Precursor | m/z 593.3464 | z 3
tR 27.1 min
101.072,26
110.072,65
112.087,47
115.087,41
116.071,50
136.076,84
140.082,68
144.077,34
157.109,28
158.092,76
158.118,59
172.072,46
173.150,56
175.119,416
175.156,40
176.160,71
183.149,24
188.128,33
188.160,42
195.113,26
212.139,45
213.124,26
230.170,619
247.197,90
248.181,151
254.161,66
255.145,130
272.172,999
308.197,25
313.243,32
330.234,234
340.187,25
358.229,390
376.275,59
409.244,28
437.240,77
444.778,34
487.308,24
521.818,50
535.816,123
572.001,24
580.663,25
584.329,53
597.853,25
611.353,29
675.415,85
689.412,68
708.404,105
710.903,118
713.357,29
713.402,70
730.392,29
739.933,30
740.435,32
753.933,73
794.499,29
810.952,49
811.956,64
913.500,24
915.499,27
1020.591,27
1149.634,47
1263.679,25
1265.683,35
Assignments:
* 175.119 = y1 +R
* 272.172 = y2 +P
* 611.353 = y5 +PLE
* 708.404 = y6 +P
* 597.853 = y8(2+) +EK[TMT6plex]
* 710.903 = y10(2+) +PE
* 358.229 = b1 +[TMT6plex]-Q
* 584.329 = b3 +PE
* 535.816 = b5(2+) +EK[TMT6plex]
* 689.412 = b8(2+) +PPL
* 753.933 = b9(2+) +E
* 157.109 = y1-H2O
* 158.092 = y1-NH3
* 254.161 = y2-H2O
* 255.145 = y2-NH3
* 330.234 = a1
* 195.113 = internal PP
* 308.197 = internal PPL
* 340.187 = internal PLE
* 437.240 = internal PPLE
* 487.308 = internal EK[TMT6plex]
* 713.402 = internal PEEK[TMT6plex]
* 101.072 = immonium Q
* 112.087 = immonium R-NH3
* 230.170 = tag ion
Suggested sequence: [TMT6plex]-QPEEK[TMT6plex]PPLEPR (high)
Monoisotopic mass: 1777.0140 Da
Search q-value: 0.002
Measured neutral mass: 1777.017 Da
Residues whose order the peaks leave open: P2-E3, E4-K5, P7-L8

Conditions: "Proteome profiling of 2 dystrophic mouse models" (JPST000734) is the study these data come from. The specimen is from Mus musculus. Sample conditions: strain: C57BL/6 background; material: tibialis anterior muscle; health: mixed: healthy and Duchenne muscular dystrophy models; multiplexed genotypes: wild type, mdx, mdx52 (3 mice each); fraction: IEF fraction 66. Digest: trypsin. Instrument: Q Exactive; fragmentation: HCD.